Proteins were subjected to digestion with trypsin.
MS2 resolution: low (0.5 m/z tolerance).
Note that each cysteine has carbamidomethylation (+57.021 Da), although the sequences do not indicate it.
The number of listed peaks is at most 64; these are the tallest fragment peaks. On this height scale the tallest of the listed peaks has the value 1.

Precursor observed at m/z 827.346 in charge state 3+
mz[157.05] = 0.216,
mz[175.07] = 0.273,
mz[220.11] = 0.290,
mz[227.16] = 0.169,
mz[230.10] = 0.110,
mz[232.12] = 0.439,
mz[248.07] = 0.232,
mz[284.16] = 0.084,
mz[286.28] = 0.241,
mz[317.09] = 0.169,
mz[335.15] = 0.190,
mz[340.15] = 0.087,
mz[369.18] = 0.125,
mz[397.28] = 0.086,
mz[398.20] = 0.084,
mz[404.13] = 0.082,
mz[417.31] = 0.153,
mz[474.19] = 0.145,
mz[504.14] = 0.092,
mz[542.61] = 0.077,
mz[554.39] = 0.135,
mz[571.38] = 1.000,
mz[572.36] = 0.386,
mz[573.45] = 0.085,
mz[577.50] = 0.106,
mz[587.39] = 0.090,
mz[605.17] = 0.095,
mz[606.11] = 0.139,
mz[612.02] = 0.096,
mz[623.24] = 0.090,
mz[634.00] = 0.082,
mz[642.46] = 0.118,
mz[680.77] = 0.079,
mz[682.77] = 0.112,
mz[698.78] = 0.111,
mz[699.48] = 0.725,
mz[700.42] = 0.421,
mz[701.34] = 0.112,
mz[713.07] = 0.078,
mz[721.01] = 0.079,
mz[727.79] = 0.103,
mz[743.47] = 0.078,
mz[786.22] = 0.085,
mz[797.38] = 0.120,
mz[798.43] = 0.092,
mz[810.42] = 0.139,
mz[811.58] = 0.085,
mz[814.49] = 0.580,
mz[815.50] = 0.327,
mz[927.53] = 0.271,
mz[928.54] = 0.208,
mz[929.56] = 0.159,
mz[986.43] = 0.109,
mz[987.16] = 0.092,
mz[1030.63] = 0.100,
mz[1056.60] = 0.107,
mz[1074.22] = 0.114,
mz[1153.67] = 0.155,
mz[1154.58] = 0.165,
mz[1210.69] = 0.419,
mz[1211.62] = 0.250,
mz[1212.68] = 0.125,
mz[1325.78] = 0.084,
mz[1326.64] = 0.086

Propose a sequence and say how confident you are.
CSSSSGGGSSGDEDGPELDGAPGGGKR [firm]

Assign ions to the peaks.
175.07 y1 | 417.31 y4 | 474.19 y5 | 571.38 y6 | 642.46 y7 | 699.48 y8 | 814.49 y9 | 927.53 y10 | 1056.60 y11 | 1153.67 y12 | 577.50 y12²⁺ | 1210.69 y13 | 606.11 y13²⁺ | 1325.78 y14 | 727.79 y15²⁺ | 986.43 y22²⁺ | 248.07 b2 | 335.15 b3 | 623.24 b7 | 713.07 b16²⁺ | 554.39 y6-NH3 | 230.10 b2-H2O | 317.09 b3-H2O | 404.13 b4-H2O | 220.11 a2 | 286.28 y2-NH3 or y6²⁺ | 572.36 y6 iso1 | 700.42 y8 iso1 | 815.50 y9 iso1 | 1211.62 y13 iso1 | 1326.64 y14 iso1

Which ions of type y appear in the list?
y1, y4, y5, y6, y7, y8, y9, y10, y11, y12, y13, y14, y15 and y22.